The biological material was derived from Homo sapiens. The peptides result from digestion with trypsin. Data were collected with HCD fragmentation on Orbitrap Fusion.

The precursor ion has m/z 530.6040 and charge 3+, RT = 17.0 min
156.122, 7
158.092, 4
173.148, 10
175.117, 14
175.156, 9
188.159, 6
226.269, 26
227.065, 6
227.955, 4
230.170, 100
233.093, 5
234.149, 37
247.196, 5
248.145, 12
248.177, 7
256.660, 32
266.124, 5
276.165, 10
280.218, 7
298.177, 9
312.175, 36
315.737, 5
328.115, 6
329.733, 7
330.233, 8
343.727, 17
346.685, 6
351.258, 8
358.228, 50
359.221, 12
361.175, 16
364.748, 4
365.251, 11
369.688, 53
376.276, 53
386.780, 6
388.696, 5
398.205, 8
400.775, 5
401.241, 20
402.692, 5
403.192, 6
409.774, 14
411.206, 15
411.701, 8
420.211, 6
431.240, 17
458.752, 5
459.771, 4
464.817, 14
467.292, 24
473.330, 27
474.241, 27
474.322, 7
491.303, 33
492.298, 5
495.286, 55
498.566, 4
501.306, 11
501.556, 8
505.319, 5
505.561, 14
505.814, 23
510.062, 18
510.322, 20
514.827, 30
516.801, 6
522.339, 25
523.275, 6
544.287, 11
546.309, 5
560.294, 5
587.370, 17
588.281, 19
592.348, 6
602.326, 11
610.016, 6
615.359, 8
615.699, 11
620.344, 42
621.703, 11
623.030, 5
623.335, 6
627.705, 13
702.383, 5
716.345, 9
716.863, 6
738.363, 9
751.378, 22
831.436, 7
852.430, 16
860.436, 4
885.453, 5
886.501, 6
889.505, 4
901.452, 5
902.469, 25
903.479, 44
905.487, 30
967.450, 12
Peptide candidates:
  [TMT6plex]-QHQN[Deamidated]TMEDK[TMT6plex] | near certain, 99%
Monoisotopic mass: 1588.7921 Da | Mass error: -1.2 ppm | Species: Homo sapiens
Fragment assignments:
cleaved tag: 230.17
b2^2+: 248.15
b3^2+: 312.18
a1: 330.23
b1: 358.23
b4-NH3^2+: 361.18
b4^2+: 369.69
y1: 376.28
b5-H2O^2+: 411.21
b5-NH3^2+: 411.70
b5^2+: 420.21
a2: 467.29
y2: 491.30
b2: 495.29
y3-H2O: 602.33
y3: 620.34
b3: 623.34
b4: 738.36
y4: 751.38
y5: 852.43
y6: 967.45